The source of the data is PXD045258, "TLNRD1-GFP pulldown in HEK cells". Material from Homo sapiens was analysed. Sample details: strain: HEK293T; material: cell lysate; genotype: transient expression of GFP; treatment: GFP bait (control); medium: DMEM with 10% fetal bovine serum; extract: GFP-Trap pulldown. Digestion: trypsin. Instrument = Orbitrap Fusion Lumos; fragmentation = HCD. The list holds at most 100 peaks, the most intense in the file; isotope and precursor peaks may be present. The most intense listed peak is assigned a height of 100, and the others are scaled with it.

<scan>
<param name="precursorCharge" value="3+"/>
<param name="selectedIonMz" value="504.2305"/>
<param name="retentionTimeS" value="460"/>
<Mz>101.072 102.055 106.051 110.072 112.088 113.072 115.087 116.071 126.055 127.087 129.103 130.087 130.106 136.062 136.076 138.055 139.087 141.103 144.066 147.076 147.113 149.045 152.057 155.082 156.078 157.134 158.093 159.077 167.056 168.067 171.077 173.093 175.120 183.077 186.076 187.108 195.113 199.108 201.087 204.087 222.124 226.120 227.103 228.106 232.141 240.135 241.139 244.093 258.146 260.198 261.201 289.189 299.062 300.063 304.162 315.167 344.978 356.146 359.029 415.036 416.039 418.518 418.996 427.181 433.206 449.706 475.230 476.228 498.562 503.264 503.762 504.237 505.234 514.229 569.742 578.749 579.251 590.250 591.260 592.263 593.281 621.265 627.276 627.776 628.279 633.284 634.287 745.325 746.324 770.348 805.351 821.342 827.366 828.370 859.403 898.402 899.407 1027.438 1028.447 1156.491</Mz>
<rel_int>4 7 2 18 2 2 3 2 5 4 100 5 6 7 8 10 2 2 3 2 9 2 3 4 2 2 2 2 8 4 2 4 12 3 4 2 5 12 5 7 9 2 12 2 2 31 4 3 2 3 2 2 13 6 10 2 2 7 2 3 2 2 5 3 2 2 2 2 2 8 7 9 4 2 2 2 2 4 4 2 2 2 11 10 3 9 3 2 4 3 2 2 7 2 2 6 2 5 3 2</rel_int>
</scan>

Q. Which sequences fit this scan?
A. EKPEEAGHEAEER
ID confidence: almost certain, 99%

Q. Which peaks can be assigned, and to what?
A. 240.14 (b2-H2O) | 110.07 (Imm-H) | 175.12 (y1) | 627.28 (y11++) | 304.16 (y2) | 627.78 (y11++ isotope) | 633.28 (y5) | 356.15 (int(PEE)) | 102.06 (a1) | 827.37 (y7) | 898.40 (y8) | 1027.44 (y9) | 241.14 (b2-H2O isotope) | 1028.45 (y9 isotope) | 427.18 (int(PEEA)) | 634.29 (y5 isotope) | 770.35 (y6) | 628.28 (y11++ 2nd isotope) | 418.52 (y11+++) | 1156.49 (y10) | 899.41 (y8 isotope) | 828.37 (y7 isotope) | 569.74 (y10-H2O++) | 621.27 (int(PEEAGH)) | 514.23 (y9++) | 578.75 (y10++) | 579.25 (y10++ isotope) | 112.09 (Imm-R-NH3) | 449.71 (y8++) | 258.15 (b2) | 433.21 (y3) | 498.56 (precursor-NH3+++) | 158.09 (y1-NH3)